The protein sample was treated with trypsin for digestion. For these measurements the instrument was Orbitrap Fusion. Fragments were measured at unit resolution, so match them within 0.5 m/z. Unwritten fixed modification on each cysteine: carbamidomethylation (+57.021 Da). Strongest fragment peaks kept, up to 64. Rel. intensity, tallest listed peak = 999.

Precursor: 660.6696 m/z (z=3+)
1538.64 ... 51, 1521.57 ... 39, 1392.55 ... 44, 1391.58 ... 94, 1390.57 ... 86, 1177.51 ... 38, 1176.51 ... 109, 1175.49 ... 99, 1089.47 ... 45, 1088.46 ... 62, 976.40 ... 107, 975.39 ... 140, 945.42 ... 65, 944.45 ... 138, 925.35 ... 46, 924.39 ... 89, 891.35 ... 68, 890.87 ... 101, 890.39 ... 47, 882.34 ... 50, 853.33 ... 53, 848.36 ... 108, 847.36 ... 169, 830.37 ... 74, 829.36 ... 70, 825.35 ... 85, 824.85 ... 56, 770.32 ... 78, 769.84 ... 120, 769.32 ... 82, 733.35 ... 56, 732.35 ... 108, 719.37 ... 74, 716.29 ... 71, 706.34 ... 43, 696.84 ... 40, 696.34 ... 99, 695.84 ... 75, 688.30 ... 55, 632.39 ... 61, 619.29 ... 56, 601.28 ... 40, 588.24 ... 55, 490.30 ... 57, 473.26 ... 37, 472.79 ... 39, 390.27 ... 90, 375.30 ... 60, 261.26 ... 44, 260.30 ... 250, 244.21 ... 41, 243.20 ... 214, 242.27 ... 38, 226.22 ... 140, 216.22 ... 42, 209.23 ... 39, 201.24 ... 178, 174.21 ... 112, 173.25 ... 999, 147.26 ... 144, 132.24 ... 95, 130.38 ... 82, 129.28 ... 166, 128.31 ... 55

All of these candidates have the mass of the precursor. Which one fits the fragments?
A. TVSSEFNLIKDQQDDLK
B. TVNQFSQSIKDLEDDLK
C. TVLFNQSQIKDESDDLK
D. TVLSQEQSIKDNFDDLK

Answer B: TVNQFSQSIKDLEDDLK. Matched ions (b and y): 8 for A, 17 for B, 8 for C and 7 for D.

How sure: 99%
Assigned peaks:
ion	m/z
a2	173.25
y2	260.30
y2-NH3	243.20
b2	201.24
y7	847.36
y1	147.26
y8	975.39
y13^2	769.84
y6	732.35
y7 M+1	848.36
y8 M+1	976.40
y15^2	890.87
y12^2	696.34
y10	1175.49
y12 M+1	1391.58
y12	1390.57
y7-NH3	830.37
y7-H2O	829.36
y9	1088.46
y3	375.30
y4	490.30
y6 M+1	733.35
y5	619.29
y9 M+1	1089.47
y5-H2O	601.28
y2-H2O	242.27
y4-NH3	473.26